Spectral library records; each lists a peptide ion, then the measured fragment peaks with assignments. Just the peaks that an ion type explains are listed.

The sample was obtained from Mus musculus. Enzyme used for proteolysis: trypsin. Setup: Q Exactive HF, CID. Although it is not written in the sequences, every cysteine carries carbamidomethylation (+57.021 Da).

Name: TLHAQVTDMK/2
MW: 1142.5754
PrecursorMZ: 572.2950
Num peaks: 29
261.1243 22 y2-17
278.1531 182 y2
334.1864 31 b3-18
337.1614 57 int HAQ
352.1967 348 b3
376.2048 26 b7^2
393.1802 30 y3
395.2397 41 a4
423.2351 115 b4
436.2283 65 int HAQV
494.2291 104 y4
521.7697 57 y9^2
533.2869 22 b5-18
551.2895 112 b5
593.2953 168 y5
650.3635 246 b6
703.3481 25 y6-18
704.3300 120 y6-17
721.3538 218 y6
751.4022 45 b7
774.3759 25 y7-18
775.3693 31 y7-17
792.3917 438 y7
848.4255 57 b8-18
866.4408 301 b8
911.4482 50 y8-18
929.4500 999 y8
997.4751 33 b9
1143.5757 417 parent
Chance of being right: 99%